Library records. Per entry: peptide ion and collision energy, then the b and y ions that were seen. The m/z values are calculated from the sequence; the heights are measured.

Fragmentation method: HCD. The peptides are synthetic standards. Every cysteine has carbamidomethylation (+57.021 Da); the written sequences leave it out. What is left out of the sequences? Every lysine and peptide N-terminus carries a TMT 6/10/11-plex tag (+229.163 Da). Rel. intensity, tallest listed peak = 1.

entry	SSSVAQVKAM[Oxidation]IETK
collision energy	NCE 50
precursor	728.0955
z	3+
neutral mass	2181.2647
m/z (Th)	I	Annotation
491.2663	1.000	b3
789.4304	0.950	b6
590.3347	0.920	b4
661.3718	0.850	b5
376.2757	0.680	y1
404.2343	0.400	b2
317.2022	0.390	b1
477.3234	0.390	y2
888.4988	0.270	b7
606.3660	0.260	y3
623.3820	0.150	b8^2
719.4501	0.120	y4
658.9006	0.050	b9^2
846.5101	0.020	y11^2
1245.7567	0.020	b8

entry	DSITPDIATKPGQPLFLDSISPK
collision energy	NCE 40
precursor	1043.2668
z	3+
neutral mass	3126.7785
m/z (Th)	I	Annotation
473.3285	1.000	y2
858.4406	0.530	b6
646.3609	0.510	b4
432.2292	0.490	b2
560.3605	0.460	y3
545.3132	0.410	b3
345.1971	0.350	b1
760.4766	0.310	y5
376.2757	0.290	y1
750.9373	0.200	b10^2
892.0037	0.180	b13^2
1345.7928	0.170	y10
971.5247	0.150	b7
875.5035	0.130	y6
1042.5618	0.130	b8
1135.6560	0.120	y8
1627.9257	0.110	y13
988.5876	0.090	y7
827.9744	0.080	b12^2
1143.6095	0.070	b9
737.4294	0.060	y11^2
673.4446	0.040	y4
997.0721	0.040	b15^2
1070.6063	0.040	b16^2
1500.8674	0.040	b10
1184.6619	0.030	b18^2
1473.8514	0.030	y11

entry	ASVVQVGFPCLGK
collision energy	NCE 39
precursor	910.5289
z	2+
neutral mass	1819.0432
m/z (Th)	I	Annotation
803.4647	1.000	y5
487.3078	0.750	b3
714.4348	0.730	b5
388.2393	0.650	b2
586.3762	0.600	b4
1007.5546	0.400	y7
433.2972	0.390	y2
301.2073	0.320	b1
870.5247	0.310	b7
813.5032	0.280	b6
376.2757	0.240	y1
546.3813	0.200	y3
1017.5930	0.180	b8
1106.6229	0.130	y8
950.5331	0.120	y6
706.4119	0.080	y4
1234.6815	0.070	y9
1333.7500	0.060	y10
1274.6765	0.020	b10
1387.7605	0.020	b11
1432.8184	0.010	y11
1519.8503	0.010	y12